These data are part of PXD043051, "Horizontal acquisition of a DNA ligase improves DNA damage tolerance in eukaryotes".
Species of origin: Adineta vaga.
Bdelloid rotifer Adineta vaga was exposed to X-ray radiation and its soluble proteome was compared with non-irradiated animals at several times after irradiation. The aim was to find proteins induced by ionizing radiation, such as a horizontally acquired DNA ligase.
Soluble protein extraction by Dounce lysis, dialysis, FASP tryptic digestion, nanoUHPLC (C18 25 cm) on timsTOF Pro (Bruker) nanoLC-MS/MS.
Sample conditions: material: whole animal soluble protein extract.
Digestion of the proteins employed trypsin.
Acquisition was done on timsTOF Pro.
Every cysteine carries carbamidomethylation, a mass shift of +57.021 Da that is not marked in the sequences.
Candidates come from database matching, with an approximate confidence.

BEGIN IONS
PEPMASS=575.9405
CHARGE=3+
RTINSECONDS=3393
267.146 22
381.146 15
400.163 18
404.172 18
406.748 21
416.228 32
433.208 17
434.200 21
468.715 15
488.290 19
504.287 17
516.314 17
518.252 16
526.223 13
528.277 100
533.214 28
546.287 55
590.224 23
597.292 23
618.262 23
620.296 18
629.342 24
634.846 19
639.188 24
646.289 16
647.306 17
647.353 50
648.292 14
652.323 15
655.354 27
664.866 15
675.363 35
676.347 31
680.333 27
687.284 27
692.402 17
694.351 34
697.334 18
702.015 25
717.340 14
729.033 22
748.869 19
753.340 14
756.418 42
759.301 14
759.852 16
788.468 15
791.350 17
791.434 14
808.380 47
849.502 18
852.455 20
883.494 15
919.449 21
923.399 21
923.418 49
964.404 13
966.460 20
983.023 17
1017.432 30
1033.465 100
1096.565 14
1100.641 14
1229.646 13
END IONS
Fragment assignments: 433.208 is y3, 528.277 is b5, 546.287 is y4, 647.306 is b11²⁺, 791.350 is y6-NH3, 808.380 is y6, 923.418 is y7, 1033.465 is b9
Hits:
1. KDNGLFQDDFIEER (0.90)
PTMs: none
Calculated mass: 1724.8006 Da
Precursor error: -0.5 ppm
Explained intensity: 26%
Bond coverage: 6 of 13
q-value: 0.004
Protein match: Sorting nexin-3 (EDS130_LOCUS31315, A0A816A462)
Measured neutral mass: 1724.800 Da